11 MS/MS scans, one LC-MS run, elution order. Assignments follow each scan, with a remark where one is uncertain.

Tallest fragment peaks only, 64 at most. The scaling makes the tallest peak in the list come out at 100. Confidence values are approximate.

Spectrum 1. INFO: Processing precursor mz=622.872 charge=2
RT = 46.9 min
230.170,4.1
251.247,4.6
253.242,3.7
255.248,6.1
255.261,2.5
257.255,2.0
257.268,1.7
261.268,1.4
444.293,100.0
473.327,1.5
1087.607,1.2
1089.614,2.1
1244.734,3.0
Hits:
1. (+229.16)-VQSGGNPK(+229.16): 60%
Assignments:
| m/z | ion |
|---|---|
| 473.33 | y2 |
| 1244.73 | precursor |
| 230.17 | tag ion |

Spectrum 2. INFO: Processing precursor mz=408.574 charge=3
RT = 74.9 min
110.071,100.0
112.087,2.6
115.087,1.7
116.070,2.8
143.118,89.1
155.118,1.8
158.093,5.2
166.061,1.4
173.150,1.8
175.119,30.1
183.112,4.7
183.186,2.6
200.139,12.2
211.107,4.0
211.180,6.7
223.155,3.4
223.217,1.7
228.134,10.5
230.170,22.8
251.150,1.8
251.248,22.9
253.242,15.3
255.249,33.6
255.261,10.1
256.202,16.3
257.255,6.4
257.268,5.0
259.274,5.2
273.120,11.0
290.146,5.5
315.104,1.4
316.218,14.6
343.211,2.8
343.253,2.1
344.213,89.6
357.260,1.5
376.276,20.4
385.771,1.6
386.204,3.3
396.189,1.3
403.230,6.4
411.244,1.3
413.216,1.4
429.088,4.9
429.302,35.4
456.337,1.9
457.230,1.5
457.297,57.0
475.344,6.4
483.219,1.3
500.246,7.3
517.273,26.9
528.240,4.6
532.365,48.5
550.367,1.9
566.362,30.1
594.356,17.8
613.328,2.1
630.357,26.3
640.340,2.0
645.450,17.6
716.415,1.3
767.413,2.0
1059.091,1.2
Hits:
1. (+229.16)-NLHLNLDR: 99%
PTMs: a TMT 6/10/11-plex tag on the N-terminus
Monoisotopic mass: 1222.6985 Da
Residues the ladder does not order: none
Assignments:
| m/z | ion |
|---|---|
| 175.12 | y1 |
| 290.15 | y2 |
| 403.23 | y3 |
| 517.27 | y4 |
| 630.36 | y5 |
| 767.41 | y6 |
| 344.21 | b1 |
| 457.30 | b2 |
| 594.36 | b3 |
| 411.24 | b5(2+) |
| 158.09 | y1-NH3 |
| 273.12 | y2-NH3 |
| 386.20 | y3-NH3 |
| 500.25 | y4-NH3 |
| 613.33 | y5-NH3 |
| 316.22 | a1 |
| 429.30 | a2 |
| 566.36 | a3 |
| 200.14 | int LN-CO |
| 223.16 | int LH-CO |
| 228.13 | int LN |
| 251.15 | int LH |
| 110.07 | imm H |
| 112.09 | imm R-NH3 |
| 230.17 | tag ion |

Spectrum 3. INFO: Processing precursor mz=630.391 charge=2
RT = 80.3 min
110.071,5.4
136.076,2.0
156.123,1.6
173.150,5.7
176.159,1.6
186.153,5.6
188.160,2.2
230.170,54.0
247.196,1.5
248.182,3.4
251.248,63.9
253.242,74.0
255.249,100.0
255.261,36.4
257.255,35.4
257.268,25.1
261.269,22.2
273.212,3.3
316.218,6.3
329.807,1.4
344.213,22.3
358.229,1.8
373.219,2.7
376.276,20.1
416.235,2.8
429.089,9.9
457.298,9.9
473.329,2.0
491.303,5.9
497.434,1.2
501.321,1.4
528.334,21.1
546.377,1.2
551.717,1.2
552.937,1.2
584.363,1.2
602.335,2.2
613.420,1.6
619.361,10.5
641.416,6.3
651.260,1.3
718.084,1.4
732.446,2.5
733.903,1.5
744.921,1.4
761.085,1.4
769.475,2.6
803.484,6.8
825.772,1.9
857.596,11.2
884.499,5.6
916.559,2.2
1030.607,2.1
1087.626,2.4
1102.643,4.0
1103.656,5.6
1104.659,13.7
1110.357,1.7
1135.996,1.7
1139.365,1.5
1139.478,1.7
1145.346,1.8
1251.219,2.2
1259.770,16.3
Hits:
1. (+229.16)-NIAIQDK(+229.16): 99%
PTMs: a TMT 6/10/11-plex tag on the N-terminus and a TMT 6/10/11-plex tag on K7
Monoisotopic mass: 1258.7651 Da
Residues the ladder does not order: none
Assignments:
| m/z | ion |
|---|---|
| 376.28 | y1 |
| 491.30 | y2 |
| 619.36 | y3 |
| 732.45 | y4 |
| 803.48 | y5 |
| 916.56 | y6 |
| 344.21 | b1 |
| 457.30 | b2 |
| 528.33 | b3 |
| 641.42 | b4 |
| 769.48 | b5 |
| 884.50 | b6 |
| 602.34 | y3-NH3 |
| 316.22 | a1 |
| 613.42 | a4 |
| 1259.77 | precursor |
| 230.17 | tag ion |

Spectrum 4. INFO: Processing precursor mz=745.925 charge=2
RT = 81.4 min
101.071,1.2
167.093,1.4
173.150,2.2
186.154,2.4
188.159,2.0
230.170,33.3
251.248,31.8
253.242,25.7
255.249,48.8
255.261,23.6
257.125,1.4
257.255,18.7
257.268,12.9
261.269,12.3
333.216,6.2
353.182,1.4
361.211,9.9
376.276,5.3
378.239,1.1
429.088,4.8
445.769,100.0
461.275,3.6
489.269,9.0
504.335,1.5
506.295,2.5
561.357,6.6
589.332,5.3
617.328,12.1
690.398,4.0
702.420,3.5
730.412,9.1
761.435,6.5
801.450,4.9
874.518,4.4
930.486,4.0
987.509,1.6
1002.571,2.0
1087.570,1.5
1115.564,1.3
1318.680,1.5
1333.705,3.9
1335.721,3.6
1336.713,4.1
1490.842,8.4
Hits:
1. (+229.16)-MQQLAEGQK(+229.16): 99%
PTMs: a TMT 6/10/11-plex tag on the N-terminus and a TMT 6/10/11-plex tag on K9
Monoisotopic mass: 1489.8328 Da
Residues the ladder does not order: none
Assignments:
| m/z | ion |
|---|---|
| 376.28 | y1 |
| 504.34 | y2 |
| 561.36 | y3 |
| 690.40 | y4 |
| 761.44 | y5 |
| 874.52 | y6 |
| 1002.57 | y7 |
| 361.21 | b1 |
| 489.27 | b2 |
| 617.33 | b3 |
| 730.41 | b4 |
| 801.45 | b5 |
| 930.49 | b6 |
| 987.51 | b7 |
| 1115.56 | b8 |
| 333.22 | a1 |
| 461.28 | a2 |
| 589.33 | a3 |
| 702.42 | a4 |
| 1087.57 | a8 |
| 1490.84 | precursor |
| 101.07 | imm Q |
| 230.17 | tag ion |

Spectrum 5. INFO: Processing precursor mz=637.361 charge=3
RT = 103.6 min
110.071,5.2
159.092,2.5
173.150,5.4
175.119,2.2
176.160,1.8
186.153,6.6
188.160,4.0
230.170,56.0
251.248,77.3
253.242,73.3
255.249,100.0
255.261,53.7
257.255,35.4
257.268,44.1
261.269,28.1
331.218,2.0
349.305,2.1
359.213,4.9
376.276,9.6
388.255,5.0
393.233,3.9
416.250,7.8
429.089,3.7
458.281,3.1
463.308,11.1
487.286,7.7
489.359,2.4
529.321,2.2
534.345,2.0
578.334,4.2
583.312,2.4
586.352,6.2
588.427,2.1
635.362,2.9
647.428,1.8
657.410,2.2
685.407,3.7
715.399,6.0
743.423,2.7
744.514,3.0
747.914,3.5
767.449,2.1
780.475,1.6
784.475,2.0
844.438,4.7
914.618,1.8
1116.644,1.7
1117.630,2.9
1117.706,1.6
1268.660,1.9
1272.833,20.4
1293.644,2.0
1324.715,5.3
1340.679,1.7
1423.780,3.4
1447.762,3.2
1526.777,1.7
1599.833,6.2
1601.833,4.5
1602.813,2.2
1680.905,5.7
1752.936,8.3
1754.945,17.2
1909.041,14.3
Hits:
1. (+229.16)-WAVEEMK(+229.16)DSK(+229.16): 90%
PTMs: a TMT 6/10/11-plex tag on the N-terminus, a TMT 6/10/11-plex tag on K7 and a TMT 6/10/11-plex tag on K10
Monoisotopic mass: 1909.0588 Da
Residues the ladder does not order: M6-K7
Assignments:
| m/z | ion |
|---|---|
| 376.28 | y1 |
| 463.31 | y2 |
| 578.33 | y3 |
| 1324.72 | y7 |
| 1423.78 | y8 |
| 747.91 | y9(2+) |
| 416.25 | b1 |
| 487.29 | b2 |
| 586.35 | b3 |
| 715.40 | b4 |
| 844.44 | b5 |
| 1447.76 | b8 |
| 388.26 | a1 |
| 159.09 | imm W |
| 230.17 | tag ion |

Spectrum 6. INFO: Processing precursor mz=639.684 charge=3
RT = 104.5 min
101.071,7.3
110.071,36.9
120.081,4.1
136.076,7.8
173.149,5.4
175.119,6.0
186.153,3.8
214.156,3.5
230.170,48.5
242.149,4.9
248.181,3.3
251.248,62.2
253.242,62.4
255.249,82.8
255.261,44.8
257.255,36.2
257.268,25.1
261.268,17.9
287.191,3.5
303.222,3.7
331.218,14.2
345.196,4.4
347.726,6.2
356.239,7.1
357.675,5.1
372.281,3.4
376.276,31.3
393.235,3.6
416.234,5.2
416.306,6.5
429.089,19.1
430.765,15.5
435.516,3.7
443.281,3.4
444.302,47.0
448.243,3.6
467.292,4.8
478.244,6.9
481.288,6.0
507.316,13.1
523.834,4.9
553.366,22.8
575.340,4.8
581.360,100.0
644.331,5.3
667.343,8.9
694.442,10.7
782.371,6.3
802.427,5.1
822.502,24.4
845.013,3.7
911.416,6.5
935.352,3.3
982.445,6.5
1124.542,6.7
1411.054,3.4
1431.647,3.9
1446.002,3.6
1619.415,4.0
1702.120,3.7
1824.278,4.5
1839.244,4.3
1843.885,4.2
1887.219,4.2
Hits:
1. (+229.16)-TIHLQLAEDC(+57.02)MK(+229.16): 99%
PTMs: a TMT 6/10/11-plex tag on the N-terminus, carbamidomethylation on C10 and a TMT 6/10/11-plex tag on K12
Monoisotopic mass: 1916.0265 Da
Residues the ladder does not order: none
Assignments:
| m/z | ion |
|---|---|
| 376.28 | y1 |
| 507.32 | y2 |
| 667.34 | y3 |
| 782.37 | y4 |
| 911.42 | y5 |
| 982.45 | y6 |
| 331.22 | b1 |
| 444.30 | b2 |
| 581.36 | b3 |
| 694.44 | b4 |
| 347.73 | b4(2+) |
| 822.50 | b5 |
| 303.22 | a1 |
| 416.31 | a2 |
| 553.37 | a3 |
| 101.07 | imm Q |
| 110.07 | imm H |
| 230.17 | tag ion |

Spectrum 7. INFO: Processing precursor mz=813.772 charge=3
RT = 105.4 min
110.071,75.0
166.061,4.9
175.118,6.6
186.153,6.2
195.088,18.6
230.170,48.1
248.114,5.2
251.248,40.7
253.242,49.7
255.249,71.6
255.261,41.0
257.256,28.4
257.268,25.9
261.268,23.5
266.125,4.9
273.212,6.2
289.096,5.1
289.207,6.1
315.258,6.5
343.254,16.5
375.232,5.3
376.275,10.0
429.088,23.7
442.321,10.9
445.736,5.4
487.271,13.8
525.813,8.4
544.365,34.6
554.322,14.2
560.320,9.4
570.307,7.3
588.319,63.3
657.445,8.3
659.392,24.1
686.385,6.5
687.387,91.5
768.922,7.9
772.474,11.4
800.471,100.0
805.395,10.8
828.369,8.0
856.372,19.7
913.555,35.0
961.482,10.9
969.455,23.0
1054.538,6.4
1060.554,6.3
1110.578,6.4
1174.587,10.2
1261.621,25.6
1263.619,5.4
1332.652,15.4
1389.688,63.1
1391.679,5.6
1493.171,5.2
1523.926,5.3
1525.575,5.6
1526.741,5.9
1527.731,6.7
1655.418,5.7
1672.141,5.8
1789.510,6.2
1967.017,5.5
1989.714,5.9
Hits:
1. (+229.16)-AGETVLIHGASGGVGVAAC(+57.02)QLSR: 99%
PTMs: a TMT 6/10/11-plex tag on the N-terminus and carbamidomethylation on C19
Monoisotopic mass: 2438.2903 Da
Residues the ladder does not order: A1-E3, G15-V16, A17-Q20, L21-S22
Assignments:
| m/z | ion |
|---|---|
| 175.12 | y1 |
| 375.23 | y3 |
| 805.40 | y7 |
| 961.48 | y9 |
| 1060.55 | y10 |
| 1174.59 | y12 |
| 1261.62 | y13 |
| 1332.65 | y14 |
| 1389.69 | y15 |
| 1526.74 | y16 |
| 487.27 | b3 |
| 588.32 | b4 |
| 687.39 | b5 |
| 800.47 | b6 |
| 913.56 | b7 |
| 525.81 | b8(2+) |
| 554.32 | b9(2+) |
| 570.31 | b4-H2O |
| 273.21 | a1 |
| 560.32 | a4 |
| 659.39 | a5 |
| 772.47 | a6 |
| 195.09 | int HG |
| 266.13 | int HGA |
| 289.10 | int C(+57.02)Q |
| 110.07 | imm H |
| 230.17 | tag ion |
| 1527.73 | y16+i |

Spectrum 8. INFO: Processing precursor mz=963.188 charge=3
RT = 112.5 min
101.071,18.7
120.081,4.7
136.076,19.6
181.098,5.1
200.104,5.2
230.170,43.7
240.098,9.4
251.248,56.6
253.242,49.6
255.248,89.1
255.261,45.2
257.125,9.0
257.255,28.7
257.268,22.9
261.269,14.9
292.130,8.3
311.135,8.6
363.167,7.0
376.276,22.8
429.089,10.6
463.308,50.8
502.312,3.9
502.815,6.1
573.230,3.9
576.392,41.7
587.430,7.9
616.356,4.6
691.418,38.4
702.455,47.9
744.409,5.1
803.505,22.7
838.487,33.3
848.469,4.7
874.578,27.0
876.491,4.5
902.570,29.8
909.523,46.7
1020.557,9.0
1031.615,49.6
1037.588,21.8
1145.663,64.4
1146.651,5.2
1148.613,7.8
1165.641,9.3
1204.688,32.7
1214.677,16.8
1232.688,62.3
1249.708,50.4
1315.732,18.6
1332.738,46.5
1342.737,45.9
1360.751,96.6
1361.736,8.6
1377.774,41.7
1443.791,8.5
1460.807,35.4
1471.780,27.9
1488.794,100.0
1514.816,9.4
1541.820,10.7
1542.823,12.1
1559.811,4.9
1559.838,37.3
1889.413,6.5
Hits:
1. (+229.16)-K(+229.16)DTVENSQQAYQQAFDISK(+229.16): 99%
PTMs: a TMT 6/10/11-plex tag on the N-terminus, a TMT 6/10/11-plex tag on K1 and a TMT 6/10/11-plex tag on K19
Monoisotopic mass: 2886.5332 Da
Residues the ladder does not order: none
Assignments:
| m/z | ion |
|---|---|
| 376.28 | y1 |
| 463.31 | y2 |
| 576.39 | y3 |
| 691.42 | y4 |
| 838.49 | y5 |
| 909.52 | y6 |
| 1037.59 | y7 |
| 1165.64 | y8 |
| 587.43 | b1 |
| 702.46 | b2 |
| 803.51 | b3 |
| 902.57 | b4 |
| 1031.62 | b5 |
| 1145.66 | b6 |
| 1232.69 | b7 |
| 1360.75 | b8 |
| 1488.79 | b9 |
| 1559.84 | b10 |
| 1020.56 | y7-NH3 |
| 1148.61 | y8-NH3 |
| 1214.68 | b7-H2O |
| 1342.74 | b8-H2O |
| 1471.78 | b9-NH3 |
| 1541.82 | b10-H2O |
| 1542.82 | b10-NH3 |
| 874.58 | a4 |
| 1204.69 | a7 |
| 1460.81 | a9 |
| 200.10 | int QA |
| 257.13 | int QQ |
| 292.13 | int YQ |
| 363.17 | int QAY |
| 101.07 | imm Q |
| 120.08 | imm F |
| 136.08 | imm Y |
| 230.17 | tag ion |

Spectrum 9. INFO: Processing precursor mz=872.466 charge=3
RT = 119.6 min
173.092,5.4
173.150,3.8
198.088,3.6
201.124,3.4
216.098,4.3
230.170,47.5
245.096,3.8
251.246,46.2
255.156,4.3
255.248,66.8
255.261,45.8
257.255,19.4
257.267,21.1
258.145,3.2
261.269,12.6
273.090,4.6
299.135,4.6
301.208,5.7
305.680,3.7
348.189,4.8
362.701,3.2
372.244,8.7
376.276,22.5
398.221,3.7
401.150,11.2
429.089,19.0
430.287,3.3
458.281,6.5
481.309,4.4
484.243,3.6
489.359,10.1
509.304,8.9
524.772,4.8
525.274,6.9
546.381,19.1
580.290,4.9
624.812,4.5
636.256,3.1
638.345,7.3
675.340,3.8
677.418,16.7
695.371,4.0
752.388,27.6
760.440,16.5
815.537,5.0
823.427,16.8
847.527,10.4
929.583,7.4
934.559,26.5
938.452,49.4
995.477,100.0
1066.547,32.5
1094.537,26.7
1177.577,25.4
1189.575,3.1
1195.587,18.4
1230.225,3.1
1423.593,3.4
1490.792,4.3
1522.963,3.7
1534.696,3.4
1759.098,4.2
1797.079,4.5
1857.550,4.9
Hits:
1. (+229.16)-AAHEGGADGVTATNTVSGLMGLK(+229.16): 99%
PTMs: a TMT 6/10/11-plex tag on the N-terminus and a TMT 6/10/11-plex tag on K23
Monoisotopic mass: 2614.3790 Da
Residues the ladder does not order: A12-V16, G18-L19
Assignments:
| m/z | ion |
|---|---|
| 376.28 | y1 |
| 489.36 | y2 |
| 546.38 | y3 |
| 677.42 | y4 |
| 847.53 | y6 |
| 934.56 | y7 |
| 301.21 | b1 |
| 372.24 | b2 |
| 509.30 | b3 |
| 255.16 | b3(2+) |
| 638.35 | b4 |
| 695.37 | b5 |
| 348.19 | b5(2+) |
| 752.39 | b6 |
| 823.43 | b7 |
| 938.45 | b8 |
| 995.48 | b9 |
| 1094.54 | b10 |
| 1195.59 | b11 |
| 1177.58 | b11-H2O |
| 624.81 | b12-H2O(2+) |
| 675.34 | b13-H2O(2+) |
| 481.31 | a3 |
| 1066.55 | a10 |
| 173.09 | int TA |
| 198.09 | int TN-H2O |
| 201.12 | int VT |
| 216.10 | int TN |
| 258.15 | int GVT |
| 230.17 | tag ion |

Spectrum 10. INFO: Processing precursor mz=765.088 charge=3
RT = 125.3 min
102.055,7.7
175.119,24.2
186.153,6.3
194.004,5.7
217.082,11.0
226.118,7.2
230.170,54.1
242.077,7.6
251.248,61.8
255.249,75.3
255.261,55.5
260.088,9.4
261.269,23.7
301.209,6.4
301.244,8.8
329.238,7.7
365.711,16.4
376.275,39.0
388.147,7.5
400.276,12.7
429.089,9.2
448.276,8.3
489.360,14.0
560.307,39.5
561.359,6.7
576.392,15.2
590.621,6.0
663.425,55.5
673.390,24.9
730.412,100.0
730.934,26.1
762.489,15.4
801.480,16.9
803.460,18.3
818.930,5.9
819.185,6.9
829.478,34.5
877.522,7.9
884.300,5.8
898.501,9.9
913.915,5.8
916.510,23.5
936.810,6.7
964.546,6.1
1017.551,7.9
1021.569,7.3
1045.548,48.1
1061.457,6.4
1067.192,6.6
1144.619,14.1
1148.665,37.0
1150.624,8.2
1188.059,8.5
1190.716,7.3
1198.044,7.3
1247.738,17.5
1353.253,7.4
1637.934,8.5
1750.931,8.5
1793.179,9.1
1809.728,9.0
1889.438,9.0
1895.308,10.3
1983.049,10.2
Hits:
1. (+229.16)-VAC(+57.02)LGVSEVGAGSDVSSIK(+229.16): 99%
PTMs: a TMT 6/10/11-plex tag on the N-terminus, carbamidomethylation on C3 and a TMT 6/10/11-plex tag on K19
Monoisotopic mass: 2292.2401 Da
Residues the ladder does not order: G10-A11
Assignments:
| m/z | ion |
|---|---|
| 376.28 | y1 |
| 489.36 | y2 |
| 576.39 | y3 |
| 663.43 | y4 |
| 762.49 | y5 |
| 877.52 | y6 |
| 964.55 | y7 |
| 1021.57 | y8 |
| 329.24 | b1 |
| 400.28 | b2 |
| 560.31 | b3 |
| 673.39 | b4 |
| 730.41 | b5 |
| 829.48 | b6 |
| 916.51 | b7 |
| 1045.55 | b8 |
| 1144.62 | b9 |
| 898.50 | b7-H2O |
| 301.24 | a1 |
| 801.48 | a6 |
| 217.08 | int SE |
| 242.08 | int GSD-H2O |
| 260.09 | int GSD |
| 102.06 | imm E |
| 230.17 | tag ion |

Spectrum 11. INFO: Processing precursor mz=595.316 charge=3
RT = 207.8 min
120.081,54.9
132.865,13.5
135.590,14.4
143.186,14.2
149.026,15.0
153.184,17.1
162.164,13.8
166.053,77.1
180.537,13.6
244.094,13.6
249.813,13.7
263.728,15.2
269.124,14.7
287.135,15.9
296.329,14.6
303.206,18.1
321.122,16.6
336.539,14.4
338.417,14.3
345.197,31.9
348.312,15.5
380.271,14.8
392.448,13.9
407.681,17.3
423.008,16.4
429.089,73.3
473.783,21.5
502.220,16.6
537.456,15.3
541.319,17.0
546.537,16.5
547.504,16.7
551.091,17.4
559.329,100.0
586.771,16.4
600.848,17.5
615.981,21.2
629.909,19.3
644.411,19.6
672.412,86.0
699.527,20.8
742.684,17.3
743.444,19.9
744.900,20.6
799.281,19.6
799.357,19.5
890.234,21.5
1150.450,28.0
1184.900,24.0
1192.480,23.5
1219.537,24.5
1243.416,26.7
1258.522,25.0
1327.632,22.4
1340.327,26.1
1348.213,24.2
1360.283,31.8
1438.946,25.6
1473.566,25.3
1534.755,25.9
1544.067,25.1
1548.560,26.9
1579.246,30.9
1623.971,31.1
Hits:
1. (+229.16)-DITLATFIDQASLM(+15.99): 90%
PTMs: a TMT 6/10/11-plex tag on the N-terminus and oxidation on M14
Monoisotopic mass: 1782.9276 Da
Residues the ladder does not order: I2-T3, T6-L13
Assignments:
| m/z | ion |
|---|---|
| 166.05 | y1 |
| 345.20 | b1 |
| 559.33 | b3 |
| 672.41 | b4 |
| 743.44 | b5 |
| 541.32 | b3-H2O |
| 269.12 | int QAS-H2O |
| 287.14 | int QAS |
| 120.08 | imm F |

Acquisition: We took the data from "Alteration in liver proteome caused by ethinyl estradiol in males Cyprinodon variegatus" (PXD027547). The specimen is from Cyprinodon variegatus. Sample conditions: run type: fraction series; material: liver; sex: male; TMT mix: 5 ethinyl estradiol 100 ng/L pools and 5 solvent control (DMSO) pools; time: 7 days exposure. Protein digestion was performed with trypsin. The data come from LTQ Orbitrap Elite.